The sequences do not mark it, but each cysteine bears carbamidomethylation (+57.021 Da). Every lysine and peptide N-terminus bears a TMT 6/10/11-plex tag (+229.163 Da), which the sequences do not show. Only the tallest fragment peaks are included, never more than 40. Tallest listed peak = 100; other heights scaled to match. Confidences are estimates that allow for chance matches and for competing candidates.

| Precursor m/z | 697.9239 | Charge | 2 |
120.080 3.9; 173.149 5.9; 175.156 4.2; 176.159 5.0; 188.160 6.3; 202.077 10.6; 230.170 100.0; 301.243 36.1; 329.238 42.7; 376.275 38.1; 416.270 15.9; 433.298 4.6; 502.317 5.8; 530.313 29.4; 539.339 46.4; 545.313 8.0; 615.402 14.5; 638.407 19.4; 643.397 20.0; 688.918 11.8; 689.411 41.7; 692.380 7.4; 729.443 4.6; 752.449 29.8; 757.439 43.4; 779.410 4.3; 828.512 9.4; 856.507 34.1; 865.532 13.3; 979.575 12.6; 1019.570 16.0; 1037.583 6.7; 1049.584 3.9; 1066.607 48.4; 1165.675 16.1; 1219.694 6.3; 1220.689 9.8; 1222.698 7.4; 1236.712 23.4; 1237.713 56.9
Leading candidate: VSNLNVYK
Assignment confidence: 99%
Modifications: only the fixed ones
Formula: C58[13C]8H109N13[15N]2O17
Error: -0.2 ppm
Matched intensity: 77%
Backbone bonds with an ion: 7 of 7
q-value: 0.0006
Protein: Uncharacterized protein (EU348_12465, A0A411DNK6)
Observed mass: 1393.833 Da
Explained peaks: 376.275 (y1), 539.339 (y2), 638.407 (y3), 752.449 (y4), 865.532 (y5), 979.575 (y6), 1066.607 (y7), 329.238 (b1), 416.270 (b2), 530.313 (b3), 643.397 (b4), 757.439 (b5), 856.507 (b6), 1019.570 (b7), 1049.584 (y7-17), 301.243 (a1), 502.317 (a3), 615.402 (a4), 729.443 (a5), 828.512 (a6), 688.918 (parent-18(2+)), 689.411 (parent-17(2+)), 230.170 (cleaved tag)

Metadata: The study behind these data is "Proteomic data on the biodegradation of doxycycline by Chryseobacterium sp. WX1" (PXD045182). Sampled organism(s): Chryseobacterium sp. P567. Digested with trypsin. The peptide ions were fragmented by HCD; the mass spectrometer was Orbitrap Exploris 480.